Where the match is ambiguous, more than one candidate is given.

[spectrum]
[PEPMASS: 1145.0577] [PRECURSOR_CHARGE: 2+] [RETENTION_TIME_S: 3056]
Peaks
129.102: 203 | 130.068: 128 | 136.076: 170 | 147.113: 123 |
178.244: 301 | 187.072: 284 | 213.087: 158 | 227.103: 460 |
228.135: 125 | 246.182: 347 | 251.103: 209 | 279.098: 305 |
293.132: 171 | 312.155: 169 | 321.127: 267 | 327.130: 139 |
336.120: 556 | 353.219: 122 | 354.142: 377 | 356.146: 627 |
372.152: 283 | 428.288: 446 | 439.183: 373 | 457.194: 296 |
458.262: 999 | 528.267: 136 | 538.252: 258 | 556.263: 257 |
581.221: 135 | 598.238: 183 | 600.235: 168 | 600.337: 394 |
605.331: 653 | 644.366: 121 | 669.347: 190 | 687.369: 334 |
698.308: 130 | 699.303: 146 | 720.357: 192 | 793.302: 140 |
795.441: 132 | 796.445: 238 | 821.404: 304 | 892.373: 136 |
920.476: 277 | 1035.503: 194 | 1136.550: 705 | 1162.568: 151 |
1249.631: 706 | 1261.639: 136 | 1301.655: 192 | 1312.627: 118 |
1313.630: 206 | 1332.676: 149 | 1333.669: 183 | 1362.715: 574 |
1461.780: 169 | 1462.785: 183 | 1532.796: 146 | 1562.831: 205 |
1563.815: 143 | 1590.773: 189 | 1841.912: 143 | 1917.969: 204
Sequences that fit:
* QGGEPEETVILTDVTDFPDVK (0.99)
PTMs: none
Calculated mass: 2288.1060 Da
Precursor error: -2.2 ppm
Share of listed intensity explained: 50%
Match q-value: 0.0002
Peptide ends: one end was not made by the enzyme
Order not shown by the fragments: Q1-E4, P5-E7, P18-D19
Peak assignments: 147.113 = y1, 246.182 = y2, 458.262 = y4, 605.331 = y5, 720.357 = y6, 821.404 = y7, 920.476 = y8, 1035.503 = y9, 1136.550 = y10, 1249.631 = y11, 1362.715 = y12, 1461.780 = y13, 1562.831 = y14, 1917.969 = y17, 372.152 = b4, 129.102 = y1-H2O, 354.142 = b4-H2O, 581.221 = b6-NH3, 312.155 = int(PDV), 356.146 = int(EPE), 457.194 = int(PEET), 556.263 = int(PEETV), 669.347 = int(PEETVI), 1462.785 = y13 13C

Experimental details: Material from Prevotella intermedia ATCC 25611 = DSM 20706 was analysed. Sample conditions: strain: ATCC 25611. Digested with trypsin. Instrument | Orbitrap Fusion Lumos.